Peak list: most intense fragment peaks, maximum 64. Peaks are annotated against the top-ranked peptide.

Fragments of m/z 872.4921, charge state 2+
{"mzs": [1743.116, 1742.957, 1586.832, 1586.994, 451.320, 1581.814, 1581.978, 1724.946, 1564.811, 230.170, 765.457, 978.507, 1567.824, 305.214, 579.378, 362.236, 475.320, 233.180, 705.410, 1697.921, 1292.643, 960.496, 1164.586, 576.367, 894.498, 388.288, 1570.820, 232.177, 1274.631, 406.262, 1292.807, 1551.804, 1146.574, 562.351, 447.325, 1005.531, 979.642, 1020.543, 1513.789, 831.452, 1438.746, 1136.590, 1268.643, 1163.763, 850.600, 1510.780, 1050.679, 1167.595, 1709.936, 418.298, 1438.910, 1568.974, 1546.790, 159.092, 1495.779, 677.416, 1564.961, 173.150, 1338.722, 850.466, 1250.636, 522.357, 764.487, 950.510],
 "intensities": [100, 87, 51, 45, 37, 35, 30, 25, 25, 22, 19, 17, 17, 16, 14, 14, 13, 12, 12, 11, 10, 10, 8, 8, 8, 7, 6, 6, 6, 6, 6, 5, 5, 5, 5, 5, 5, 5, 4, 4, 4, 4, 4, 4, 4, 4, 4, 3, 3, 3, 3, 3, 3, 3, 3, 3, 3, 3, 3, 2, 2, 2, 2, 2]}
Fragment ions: 305.21 (intact tag) | 406.26 (b1) | 451.32 (y1) | 475.32 (a2) | 522.36 (y2) | 1338.72 (y9)
Peptide: (tmtpro)-TPEEAYNIAK(tmtpro) [0.90]
Mods: a TMTpro tag on the N-terminus and a TMTpro tag on K10 | Formula: C66[13C]14H128N14[15N]4O24 | Calculated mass: 1742.9700 Da | Precursor error: -0.2 ppm | Explained intensity: 10% | Source protein: Succinate--CoA ligase [ADP-forming] subunit beta, mitochondrial (SUCLA2, A0A9F2QYR6) | Position in protein: 83-92 | Species: Python bivittatus | Precursor neutral mass: 1742.970 Da | Stretches of unproven order: P2-I8

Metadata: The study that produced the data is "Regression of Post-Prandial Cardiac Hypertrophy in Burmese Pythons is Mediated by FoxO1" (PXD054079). Species: Python bivittatus. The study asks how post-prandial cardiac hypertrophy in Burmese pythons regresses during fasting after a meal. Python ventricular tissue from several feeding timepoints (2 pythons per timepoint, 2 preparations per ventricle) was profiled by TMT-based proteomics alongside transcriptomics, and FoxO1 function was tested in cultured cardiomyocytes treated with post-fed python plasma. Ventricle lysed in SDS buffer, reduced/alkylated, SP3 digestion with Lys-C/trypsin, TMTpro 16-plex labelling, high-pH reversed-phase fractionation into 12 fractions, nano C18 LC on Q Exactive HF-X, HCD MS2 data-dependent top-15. The sample: material: heart ventricle tissue; mixed: pooled feeding timepoints (TMT multiplex). Digestion was done with trypsin. For these measurements the instrument was Q Exactive HF-X. Where isotope peaks gave a fragment's charge, it was converted to its singly charged m/z.